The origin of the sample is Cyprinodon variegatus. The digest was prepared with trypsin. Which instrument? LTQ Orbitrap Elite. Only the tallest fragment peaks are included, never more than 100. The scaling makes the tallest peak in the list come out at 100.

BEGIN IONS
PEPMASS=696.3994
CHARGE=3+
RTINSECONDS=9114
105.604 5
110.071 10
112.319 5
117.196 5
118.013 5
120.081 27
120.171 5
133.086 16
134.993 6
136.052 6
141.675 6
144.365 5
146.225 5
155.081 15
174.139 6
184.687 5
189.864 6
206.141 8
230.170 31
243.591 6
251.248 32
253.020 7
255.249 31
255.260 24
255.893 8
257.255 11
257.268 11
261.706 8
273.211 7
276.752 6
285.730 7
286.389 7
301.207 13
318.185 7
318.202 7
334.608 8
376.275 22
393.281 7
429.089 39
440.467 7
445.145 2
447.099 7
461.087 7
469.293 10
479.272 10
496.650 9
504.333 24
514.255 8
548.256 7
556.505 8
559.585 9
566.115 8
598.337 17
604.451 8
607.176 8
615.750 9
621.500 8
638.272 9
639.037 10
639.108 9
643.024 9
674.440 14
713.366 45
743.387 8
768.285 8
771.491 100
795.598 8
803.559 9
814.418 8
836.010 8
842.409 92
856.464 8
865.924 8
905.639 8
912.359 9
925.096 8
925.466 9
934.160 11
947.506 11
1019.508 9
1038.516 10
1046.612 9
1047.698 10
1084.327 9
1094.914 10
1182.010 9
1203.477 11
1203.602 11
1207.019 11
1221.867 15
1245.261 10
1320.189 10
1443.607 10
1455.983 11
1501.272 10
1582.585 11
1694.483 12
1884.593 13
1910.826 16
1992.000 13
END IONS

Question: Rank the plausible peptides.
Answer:
1) [TMT6plex]-APAEDEITFLPGLQK[TMT6plex] [confident, 99%]

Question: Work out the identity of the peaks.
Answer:
120.081	immonium F
230.170	whole tag
273.211	a1
301.207	b1
376.275	y1
469.293	b3
504.333	y2
598.337	b4
674.440	y4
713.366	b5
771.491	y5
814.418	a6
842.409	b6
1203.602	b9

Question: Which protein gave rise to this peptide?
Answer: Carboxypeptidase (A0A3Q2FT04), residues 18 to 32; the same sequence is also encoded elsewhere (other genes: 1).

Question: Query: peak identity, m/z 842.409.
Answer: Ion b6 is the peak at m/z 842.409: the first 6 residues (APAEDE), charge 1+.

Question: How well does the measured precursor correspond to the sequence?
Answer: The calculated m/z comes out at 696.3978, for an error of +2.3 ppm.

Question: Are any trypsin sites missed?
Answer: No, none.